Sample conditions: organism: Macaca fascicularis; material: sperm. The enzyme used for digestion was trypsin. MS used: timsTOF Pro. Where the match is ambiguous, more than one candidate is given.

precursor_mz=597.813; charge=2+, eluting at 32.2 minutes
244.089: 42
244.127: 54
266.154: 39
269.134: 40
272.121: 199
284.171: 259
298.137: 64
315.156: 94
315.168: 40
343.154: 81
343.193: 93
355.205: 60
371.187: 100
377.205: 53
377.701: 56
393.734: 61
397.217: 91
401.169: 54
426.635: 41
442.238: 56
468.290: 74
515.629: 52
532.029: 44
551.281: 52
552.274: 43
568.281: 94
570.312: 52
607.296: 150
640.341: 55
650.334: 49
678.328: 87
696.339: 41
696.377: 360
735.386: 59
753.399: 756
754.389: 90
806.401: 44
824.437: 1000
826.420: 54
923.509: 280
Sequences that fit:
#1 GDVVAGPMLAHK: almost certain, 99%
Mods: none
Formula: C52H87N15O15S
Monoisotopic mass: 1193.6227 Da
Share of listed intensity explained: 66%
Bonds covered: 7 of 11
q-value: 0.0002
Specificity: one end was not made by the enzyme
Peaks accounted for: 244.127: a3; 272.121: b3; 284.171: y2; 343.193: a4; 355.205: y3; 371.187: b4; 377.205: y7^2; 468.290: y4; 696.377: y6; 753.399: y7; 824.437: y8; 923.509: y9